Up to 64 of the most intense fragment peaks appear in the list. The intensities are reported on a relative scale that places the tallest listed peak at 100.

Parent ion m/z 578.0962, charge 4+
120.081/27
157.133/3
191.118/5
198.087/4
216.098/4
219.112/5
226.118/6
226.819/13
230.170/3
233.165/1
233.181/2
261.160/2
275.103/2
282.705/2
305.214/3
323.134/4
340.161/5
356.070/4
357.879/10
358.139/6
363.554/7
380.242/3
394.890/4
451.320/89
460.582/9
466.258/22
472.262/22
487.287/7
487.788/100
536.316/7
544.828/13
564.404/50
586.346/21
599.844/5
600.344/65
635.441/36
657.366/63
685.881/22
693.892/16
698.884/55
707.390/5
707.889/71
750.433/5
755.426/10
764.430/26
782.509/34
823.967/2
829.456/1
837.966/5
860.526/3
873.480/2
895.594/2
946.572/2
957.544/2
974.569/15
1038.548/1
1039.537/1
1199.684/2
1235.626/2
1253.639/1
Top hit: (+304.21)-RQAVTNPQNTLFAIK(+304.21) (99%)
Mods: a TMTpro tag on the N-terminus and a TMTpro tag on K15 | Calculated monoisotopic mass: 2308.3512 Da | Error: +1.9 ppm | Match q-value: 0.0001 | Neutral mass: 2308.356 Da
Fragment matches: 451.320 = y1; 564.404 = y2; 282.705 = y2++; 635.441 = y3; 782.509 = y4; 895.594 = y5; 380.242 = b4++; 860.526 = b5; 974.569 = b6; 487.788 = b6++; 536.316 = b7++; 1199.684 = b8; 600.344 = b8++; 657.366 = b9++; 707.889 = b10++; 764.430 = b11++; 837.966 = b12++; 873.480 = b13++; 957.544 = b6-NH3; 698.884 = b10-H2O++; 755.426 = b11-H2O++; 829.456 = b12-NH3++; 946.572 = a6; 191.118 = internal FA-CO; 198.087 = internal TN-H2O; 216.098 = internal TN; 219.112 = internal FA; 226.118 = internal PQ; 233.165 = internal LF-CO; 261.160 = internal LF; 340.161 = internal NPQ; 120.081 = imm. F; 305.214 = tag ion

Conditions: enzyme=trypsin. MS/MS acquired on Orbitrap Fusion Lumos.